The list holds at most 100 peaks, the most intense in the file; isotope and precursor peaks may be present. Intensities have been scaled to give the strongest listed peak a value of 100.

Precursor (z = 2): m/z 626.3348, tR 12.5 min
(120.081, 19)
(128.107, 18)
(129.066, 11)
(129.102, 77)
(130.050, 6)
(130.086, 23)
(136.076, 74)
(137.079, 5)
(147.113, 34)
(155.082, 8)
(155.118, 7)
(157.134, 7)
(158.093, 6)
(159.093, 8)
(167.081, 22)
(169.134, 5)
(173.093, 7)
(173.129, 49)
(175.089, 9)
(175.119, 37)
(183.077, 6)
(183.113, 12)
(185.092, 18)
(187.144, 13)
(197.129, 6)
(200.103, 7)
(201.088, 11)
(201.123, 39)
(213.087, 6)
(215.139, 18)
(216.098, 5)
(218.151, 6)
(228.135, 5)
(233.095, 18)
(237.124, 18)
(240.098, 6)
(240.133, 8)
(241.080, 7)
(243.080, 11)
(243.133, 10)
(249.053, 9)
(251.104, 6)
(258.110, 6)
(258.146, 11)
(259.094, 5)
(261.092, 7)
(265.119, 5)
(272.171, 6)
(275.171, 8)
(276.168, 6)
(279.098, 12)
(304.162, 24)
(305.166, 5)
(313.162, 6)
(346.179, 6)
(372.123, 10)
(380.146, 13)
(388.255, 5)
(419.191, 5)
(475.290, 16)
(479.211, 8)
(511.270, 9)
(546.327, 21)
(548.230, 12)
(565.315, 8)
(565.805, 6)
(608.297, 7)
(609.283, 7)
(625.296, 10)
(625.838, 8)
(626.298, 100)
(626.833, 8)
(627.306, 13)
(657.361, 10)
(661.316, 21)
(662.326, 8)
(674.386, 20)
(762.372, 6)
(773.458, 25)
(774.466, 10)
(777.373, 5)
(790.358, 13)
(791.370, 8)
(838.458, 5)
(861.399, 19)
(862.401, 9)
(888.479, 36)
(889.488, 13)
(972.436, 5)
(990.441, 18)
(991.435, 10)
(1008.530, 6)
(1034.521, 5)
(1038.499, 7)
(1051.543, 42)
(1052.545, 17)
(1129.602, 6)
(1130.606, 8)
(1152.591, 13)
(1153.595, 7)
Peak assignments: 147.113 -> y1 +K, 275.171 -> y2 +Q, 388.255 -> y3 +L, 475.290 -> y4 +S, 546.327 -> y5 +A, 674.386 -> y6 +Q, 773.458 -> y7 +V, 888.479 -> y8 +D, 1051.543 -> y9 +Y, 1152.591 -> y10 +T, 201.123 -> b2 +VT, 479.211 -> b4 +YD, 777.373 -> b7 +VQA, 129.102 -> y1-H2O, 130.086 -> y1-NH3, 258.146 -> y2-NH3, 657.361 -> y6-NH3, 1034.521 -> y9-NH3, 183.113 -> b2-H2O, 346.179 -> b3-H2O, 173.129 -> a2, 380.146 -> internal-TYD, 136.076 -> imm(Y), 137.079 -> imm(Y) M+1, 774.466 -> y7 M+1, 889.488 -> y8 M+1, 1052.545 -> y9 M+1, 1153.595 -> y10 M+1
Proposed sequence: VTYDVQASLQK (prob. 99%)
Precursor mass error: +3.5 ppm; Matched intensity: 43%; Bond coverage: 10 of 10; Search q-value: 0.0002; Neutral mass: 1250.655 Da; Stretches of unproven order: none
Probable second peptide in the scan: EMEAELEDER, charge 2, m/z 625.77; its peaks: 175.119 -> y1, 261.092 -> b2, 304.162 -> y2, 419.191 -> y3, 548.230 -> y4, 661.316 -> y5, 790.358 -> y6, 861.399 -> y7, 990.441 -> y8

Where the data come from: Recorded for this sample: strain: H9c2. Cleavage enzyme: trypsin. Acquired with HCD fragmentation.